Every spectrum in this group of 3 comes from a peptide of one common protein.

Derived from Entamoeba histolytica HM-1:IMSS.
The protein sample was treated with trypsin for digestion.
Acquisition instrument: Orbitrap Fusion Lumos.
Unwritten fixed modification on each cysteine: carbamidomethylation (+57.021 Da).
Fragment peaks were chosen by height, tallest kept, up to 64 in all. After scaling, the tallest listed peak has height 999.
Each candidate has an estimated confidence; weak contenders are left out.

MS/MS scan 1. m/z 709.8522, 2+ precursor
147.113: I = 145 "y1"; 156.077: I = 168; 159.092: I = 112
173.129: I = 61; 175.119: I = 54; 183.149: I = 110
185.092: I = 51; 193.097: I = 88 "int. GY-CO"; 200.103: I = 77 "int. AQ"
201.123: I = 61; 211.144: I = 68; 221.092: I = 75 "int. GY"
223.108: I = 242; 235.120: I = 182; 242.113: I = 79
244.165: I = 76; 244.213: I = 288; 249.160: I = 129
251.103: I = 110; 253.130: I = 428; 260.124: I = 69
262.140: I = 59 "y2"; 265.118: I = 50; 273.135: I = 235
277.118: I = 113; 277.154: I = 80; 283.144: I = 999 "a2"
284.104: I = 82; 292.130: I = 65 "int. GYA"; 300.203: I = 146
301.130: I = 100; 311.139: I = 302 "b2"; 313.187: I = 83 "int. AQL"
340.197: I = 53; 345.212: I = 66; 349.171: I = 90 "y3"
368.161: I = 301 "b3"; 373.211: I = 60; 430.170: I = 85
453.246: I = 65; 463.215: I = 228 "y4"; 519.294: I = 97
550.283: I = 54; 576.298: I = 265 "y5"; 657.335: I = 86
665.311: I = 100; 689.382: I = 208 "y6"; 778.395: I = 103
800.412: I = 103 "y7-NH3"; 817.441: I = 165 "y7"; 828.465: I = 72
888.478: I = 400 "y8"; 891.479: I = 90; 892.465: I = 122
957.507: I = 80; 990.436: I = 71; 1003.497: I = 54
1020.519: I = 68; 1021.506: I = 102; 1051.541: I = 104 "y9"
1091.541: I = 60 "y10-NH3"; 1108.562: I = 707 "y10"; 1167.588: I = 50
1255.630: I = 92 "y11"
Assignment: YFGYAQLLNSDK, probability 99%

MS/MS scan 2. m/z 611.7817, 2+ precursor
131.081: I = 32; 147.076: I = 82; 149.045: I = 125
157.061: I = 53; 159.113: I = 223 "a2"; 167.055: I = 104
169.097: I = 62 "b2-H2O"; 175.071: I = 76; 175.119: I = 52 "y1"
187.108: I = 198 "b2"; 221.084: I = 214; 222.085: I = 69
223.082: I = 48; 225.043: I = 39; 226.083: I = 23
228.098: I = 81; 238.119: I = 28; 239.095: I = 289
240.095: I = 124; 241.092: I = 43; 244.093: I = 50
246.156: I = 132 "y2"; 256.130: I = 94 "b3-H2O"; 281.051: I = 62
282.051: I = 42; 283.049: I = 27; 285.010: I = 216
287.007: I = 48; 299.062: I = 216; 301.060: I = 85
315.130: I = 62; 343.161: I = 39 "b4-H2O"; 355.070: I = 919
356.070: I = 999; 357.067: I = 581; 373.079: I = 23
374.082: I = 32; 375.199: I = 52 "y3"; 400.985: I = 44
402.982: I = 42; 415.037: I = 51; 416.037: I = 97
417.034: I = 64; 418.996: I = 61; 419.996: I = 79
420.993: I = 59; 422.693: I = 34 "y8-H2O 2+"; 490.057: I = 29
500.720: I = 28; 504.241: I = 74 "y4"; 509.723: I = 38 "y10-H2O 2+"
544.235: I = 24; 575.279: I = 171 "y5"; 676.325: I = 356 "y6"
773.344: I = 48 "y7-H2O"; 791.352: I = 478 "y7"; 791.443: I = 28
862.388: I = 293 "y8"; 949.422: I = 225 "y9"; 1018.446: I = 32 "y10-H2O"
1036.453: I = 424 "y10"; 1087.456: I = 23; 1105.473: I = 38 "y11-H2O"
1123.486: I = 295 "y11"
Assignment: VSSSADTAEEAR, probability 99%

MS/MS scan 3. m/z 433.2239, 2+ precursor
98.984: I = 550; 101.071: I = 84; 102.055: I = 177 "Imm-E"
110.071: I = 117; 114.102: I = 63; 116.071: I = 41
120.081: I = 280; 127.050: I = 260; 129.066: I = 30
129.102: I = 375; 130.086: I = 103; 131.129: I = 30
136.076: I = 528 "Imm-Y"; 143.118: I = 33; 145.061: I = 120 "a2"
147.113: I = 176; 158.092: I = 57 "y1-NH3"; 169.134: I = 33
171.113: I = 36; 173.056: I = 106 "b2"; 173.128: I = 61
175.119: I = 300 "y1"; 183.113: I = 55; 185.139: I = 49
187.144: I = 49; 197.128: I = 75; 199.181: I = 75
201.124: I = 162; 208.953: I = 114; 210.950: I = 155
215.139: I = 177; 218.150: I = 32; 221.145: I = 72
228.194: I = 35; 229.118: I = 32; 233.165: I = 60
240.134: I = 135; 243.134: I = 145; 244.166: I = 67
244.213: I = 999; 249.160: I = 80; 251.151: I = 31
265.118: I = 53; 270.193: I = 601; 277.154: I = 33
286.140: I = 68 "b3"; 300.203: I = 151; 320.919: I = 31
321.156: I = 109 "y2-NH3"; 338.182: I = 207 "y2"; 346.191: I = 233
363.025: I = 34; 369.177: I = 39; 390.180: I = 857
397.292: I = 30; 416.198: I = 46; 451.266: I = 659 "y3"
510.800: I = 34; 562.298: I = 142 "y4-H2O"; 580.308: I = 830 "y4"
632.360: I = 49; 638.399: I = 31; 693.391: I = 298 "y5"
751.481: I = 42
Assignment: GDLELYR, probability 99%

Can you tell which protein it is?
Villin, putative (EHI_007480, C4LYC0).

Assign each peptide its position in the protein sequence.
VSSSADTAEEAR (78-89), GDLELYR (269-275), YFGYAQLLNSDK (598-609).

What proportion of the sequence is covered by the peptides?
31 out of 657 residues (5%).